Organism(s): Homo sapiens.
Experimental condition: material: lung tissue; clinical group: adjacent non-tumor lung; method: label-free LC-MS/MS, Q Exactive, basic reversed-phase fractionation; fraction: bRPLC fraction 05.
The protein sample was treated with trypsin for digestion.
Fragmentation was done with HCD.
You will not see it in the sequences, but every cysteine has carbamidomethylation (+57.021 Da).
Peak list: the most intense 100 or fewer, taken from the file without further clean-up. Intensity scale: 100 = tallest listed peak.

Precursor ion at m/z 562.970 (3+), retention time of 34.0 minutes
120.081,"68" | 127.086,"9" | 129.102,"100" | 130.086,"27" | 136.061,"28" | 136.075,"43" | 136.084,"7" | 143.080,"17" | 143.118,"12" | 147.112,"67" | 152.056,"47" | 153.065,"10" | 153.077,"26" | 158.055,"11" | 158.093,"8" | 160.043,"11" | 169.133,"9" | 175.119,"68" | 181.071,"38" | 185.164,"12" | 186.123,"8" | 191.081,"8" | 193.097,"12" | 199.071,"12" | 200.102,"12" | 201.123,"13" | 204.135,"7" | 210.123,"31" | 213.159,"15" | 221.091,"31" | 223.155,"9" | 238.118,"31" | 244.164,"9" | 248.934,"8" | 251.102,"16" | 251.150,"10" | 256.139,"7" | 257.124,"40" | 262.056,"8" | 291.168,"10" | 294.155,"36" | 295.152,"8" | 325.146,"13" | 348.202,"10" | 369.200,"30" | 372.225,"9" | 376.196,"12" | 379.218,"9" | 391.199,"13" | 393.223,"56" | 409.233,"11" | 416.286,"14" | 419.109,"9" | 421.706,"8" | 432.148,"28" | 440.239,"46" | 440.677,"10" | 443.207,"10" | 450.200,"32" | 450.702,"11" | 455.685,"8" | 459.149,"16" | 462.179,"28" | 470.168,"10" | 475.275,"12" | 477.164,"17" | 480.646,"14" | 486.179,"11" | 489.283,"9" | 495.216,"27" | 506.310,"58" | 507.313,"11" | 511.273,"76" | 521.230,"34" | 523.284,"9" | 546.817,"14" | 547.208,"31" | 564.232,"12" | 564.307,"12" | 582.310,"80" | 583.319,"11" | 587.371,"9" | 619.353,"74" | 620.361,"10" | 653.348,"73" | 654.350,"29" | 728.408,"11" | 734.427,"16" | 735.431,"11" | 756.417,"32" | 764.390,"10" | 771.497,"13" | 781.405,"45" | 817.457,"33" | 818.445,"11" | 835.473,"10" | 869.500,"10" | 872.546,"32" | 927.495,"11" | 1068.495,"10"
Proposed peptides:
#1 [Carbamyl]-HLVLLDTAQAAAAGHR [0.90]
Modified residues: carbamylation on the N-terminus | Chemical formula: C72H119N25O22 | Theoretical neutral mass: 1685.8962 Da | Protein: Lysosomal alpha-mannosidase (MAN2B1, O00754) | Residues: 842-857 | Measured neutral mass: 1685.888 Da | Residues the ladder does not order: L5-D6, G14-H15
Ion assignments: 153.077 (a1), 158.093 (y1-NH3), 175.119 (y1), 181.071 (b1), 200.102 (internal AAG), 256.139 (y5++), 294.155 (b2), 295.152 (y2-NH3), 369.200 (y3), 393.223 (b3), 409.233 (b7-H2O++), 440.239 (y4), 506.310 (b4), 507.313 (b4 iso1), 511.273 (y5), 582.310 (y6), 653.348 (y7), 654.350 (y7 iso1), 734.427 (b6), 735.431 (b6 iso1), 764.390 (y8-NH3), 781.405 (y8), 817.457 (b7-H2O), 835.473 (b7)